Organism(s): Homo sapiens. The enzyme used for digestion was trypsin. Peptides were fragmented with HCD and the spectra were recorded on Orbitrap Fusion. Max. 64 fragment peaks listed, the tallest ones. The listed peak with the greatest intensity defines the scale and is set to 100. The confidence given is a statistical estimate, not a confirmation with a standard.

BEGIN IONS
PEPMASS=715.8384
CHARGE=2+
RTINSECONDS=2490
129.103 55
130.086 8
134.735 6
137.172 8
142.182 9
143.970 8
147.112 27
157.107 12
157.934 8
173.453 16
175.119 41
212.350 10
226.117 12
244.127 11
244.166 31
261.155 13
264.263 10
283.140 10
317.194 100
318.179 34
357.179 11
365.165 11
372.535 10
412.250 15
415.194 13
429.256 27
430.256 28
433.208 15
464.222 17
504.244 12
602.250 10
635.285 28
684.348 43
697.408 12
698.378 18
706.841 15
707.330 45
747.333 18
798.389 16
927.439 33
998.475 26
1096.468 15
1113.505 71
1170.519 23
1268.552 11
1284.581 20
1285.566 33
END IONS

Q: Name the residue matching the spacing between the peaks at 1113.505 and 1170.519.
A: The gap comes to 57.014. The residue that fits is glycine (G), residue mass 57.021.

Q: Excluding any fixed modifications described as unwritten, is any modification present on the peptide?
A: No.

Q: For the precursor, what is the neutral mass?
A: Result 1429.662 Da; calc: (m/z − 1.00728) × 2.

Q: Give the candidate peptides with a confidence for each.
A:
1. RPAMLDNEADGNK [99%]

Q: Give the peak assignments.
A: 129.10 [y1-H2O], 130.09 [y1-NH3], 147.11 [y1], 244.13 [y2-NH3], 261.16 [y2], 318.18 [y3], 365.17 [y7-H2O++], 415.19 [y4-H2O], 433.21 [y4], 464.22 [b8++], 504.24 [y5], 684.35 [b6], 706.84 [precursor-H2O++], 707.33 [precursor-NH3++], 747.33 [y7], 798.39 [b7], 927.44 [b8], 998.48 [b9], 1096.47 [b10-NH3], 1113.51 [b10], 1170.52 [b11], 1284.58 [b12]

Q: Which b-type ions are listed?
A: b6, b7, b8, b9, b10, b11 and b12.

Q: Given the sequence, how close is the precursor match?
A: A theoretical m/z of 715.8383 puts the error at +0.2 ppm.